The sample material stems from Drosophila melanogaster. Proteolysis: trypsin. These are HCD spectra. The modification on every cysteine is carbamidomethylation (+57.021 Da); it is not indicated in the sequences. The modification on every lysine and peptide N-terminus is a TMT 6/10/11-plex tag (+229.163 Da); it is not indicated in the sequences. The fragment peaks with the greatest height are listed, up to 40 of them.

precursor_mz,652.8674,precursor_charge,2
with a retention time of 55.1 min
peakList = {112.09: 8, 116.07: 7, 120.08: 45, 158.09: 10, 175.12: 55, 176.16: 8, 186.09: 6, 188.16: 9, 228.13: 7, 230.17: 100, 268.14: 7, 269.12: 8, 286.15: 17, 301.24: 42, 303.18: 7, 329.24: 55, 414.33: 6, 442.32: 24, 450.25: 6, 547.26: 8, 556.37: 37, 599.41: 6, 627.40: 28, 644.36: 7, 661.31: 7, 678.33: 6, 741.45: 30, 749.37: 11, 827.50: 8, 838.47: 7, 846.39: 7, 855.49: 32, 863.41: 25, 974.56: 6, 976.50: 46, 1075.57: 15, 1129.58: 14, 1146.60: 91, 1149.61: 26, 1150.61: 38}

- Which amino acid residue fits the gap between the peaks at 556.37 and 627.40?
  The gap amounts to 71.03; the matching residue is alanine (A) at residue mass 71.04.

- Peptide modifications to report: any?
  None to report.

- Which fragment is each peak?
  175.12 y1; 303.18 y2; 450.25 y3; 678.33 y5; 749.37 y6; 863.41 y7; 976.50 y8; 329.24 b1; 442.32 b2; 556.37 b3; 627.40 b4; 741.45 b5; 855.49 b6; 158.09 y1-NH3; 286.15 y2-NH3; 547.26 y4-NH3; 661.31 y5-NH3; 846.39 y7-NH3; 838.47 b6-NH3; 301.24 a1; 414.33 a2; 599.41 a4; 827.50 a6; 644.36 precursor-NH3(2+); 186.09 int NA; 228.13 int IN; 112.09 imm R-NH3; 120.08 imm F; 230.17 whole tag

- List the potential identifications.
  VINANNFQR
Confidence: 99%

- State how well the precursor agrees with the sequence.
  +0.2 ppm, based on a calculated m/z of 652.8673.

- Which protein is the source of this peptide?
  Aldehyde dehydrogenase type III, isoform Q (Aldh-III, A0A0C4DHC8), residues 351 to 359; number of other genes with the same peptide: 2.

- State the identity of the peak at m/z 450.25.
  Peak m/z 450.25 -> y3: the last 3 residues (FQR), charge 1+.